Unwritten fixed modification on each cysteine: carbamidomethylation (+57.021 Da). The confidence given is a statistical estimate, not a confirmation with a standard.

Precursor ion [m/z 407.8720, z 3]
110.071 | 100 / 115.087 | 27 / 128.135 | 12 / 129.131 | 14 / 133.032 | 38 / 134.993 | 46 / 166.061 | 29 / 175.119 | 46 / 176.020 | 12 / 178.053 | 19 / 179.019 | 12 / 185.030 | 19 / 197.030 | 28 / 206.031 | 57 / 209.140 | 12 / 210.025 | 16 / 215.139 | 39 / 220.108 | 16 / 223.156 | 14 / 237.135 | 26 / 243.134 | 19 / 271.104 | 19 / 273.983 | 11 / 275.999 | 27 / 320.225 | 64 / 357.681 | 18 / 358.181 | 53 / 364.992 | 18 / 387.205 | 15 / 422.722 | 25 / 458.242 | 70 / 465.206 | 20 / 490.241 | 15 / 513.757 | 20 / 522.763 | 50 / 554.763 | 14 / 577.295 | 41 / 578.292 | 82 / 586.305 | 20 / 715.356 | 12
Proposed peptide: IEAASM[Oxidation]SGAGRR, fairly high
Calculated mass: 1220.5932 Da | Error: +0.8 ppm | Backbone bonds with an ion: 3 of 11 | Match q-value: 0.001
Assigned peaks: 175.119 is y1; 215.139 is a2; 243.134 is b2; 458.242 is y10-64(2+); 490.241 is y10(2+); 522.763 is y11-64(2+); 554.763 is y11(2+); 586.305 is y6-17

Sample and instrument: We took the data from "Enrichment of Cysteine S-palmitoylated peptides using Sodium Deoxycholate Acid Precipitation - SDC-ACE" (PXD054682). The study covers Acyrthosiphon pisum and Mus musculus. Experimental condition: material: tissue membrane protein fraction (pooled TMT mix of six tissues); tmt channels: kidney, heart, brain, liver, brown adipose tissue, white adipose tissue (2 replicates each), tissue mixture; extract: SDC-ACE enriched de-palmitoylated peptides; method: TMTpro labelling, high pH RP fractionation, Orbitrap Exploris 480, HCD; fraction: high pH fraction 02. The digestion used trypsin. Tandem mass spectra were obtained by HCD.